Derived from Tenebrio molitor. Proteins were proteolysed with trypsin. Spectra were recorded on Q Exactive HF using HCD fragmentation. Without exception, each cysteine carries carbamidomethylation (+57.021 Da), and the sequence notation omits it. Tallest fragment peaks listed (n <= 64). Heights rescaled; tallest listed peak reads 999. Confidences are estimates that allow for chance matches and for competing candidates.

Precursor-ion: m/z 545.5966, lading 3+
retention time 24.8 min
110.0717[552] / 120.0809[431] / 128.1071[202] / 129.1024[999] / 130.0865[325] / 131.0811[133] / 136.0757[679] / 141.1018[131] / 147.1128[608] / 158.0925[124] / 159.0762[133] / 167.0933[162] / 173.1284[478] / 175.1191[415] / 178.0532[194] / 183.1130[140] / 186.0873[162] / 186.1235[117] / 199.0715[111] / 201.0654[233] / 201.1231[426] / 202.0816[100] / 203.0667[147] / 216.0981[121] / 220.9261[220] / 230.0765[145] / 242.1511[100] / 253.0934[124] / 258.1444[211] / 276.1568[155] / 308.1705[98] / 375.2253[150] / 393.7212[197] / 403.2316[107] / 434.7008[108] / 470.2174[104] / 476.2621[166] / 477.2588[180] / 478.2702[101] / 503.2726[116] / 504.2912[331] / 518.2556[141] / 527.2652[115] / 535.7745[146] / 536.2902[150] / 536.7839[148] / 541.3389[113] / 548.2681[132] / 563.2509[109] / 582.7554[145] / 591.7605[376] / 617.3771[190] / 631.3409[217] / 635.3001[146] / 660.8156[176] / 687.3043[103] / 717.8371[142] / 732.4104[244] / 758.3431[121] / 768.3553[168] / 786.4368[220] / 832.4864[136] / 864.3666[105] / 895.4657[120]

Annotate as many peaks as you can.
y1 = 147.1128, y2 = 276.1568, y3 = 375.2253, y7 = 832.4864, y11^2 = 660.8156, y12^2 = 717.8371, y13^2 = 768.3553, b2 = 201.1231, y1-H2O = 129.1024, y1-NH3 = 130.0865, y2-H2O = 258.1444, y9-H2O^2 = 536.7839, b2-H2O = 183.1130, a2 = 173.1284

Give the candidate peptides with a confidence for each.
VTNDDEESEKIVEK (confidence 0.99)

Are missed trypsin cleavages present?
n = 1; after K10.

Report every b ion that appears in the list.
b2.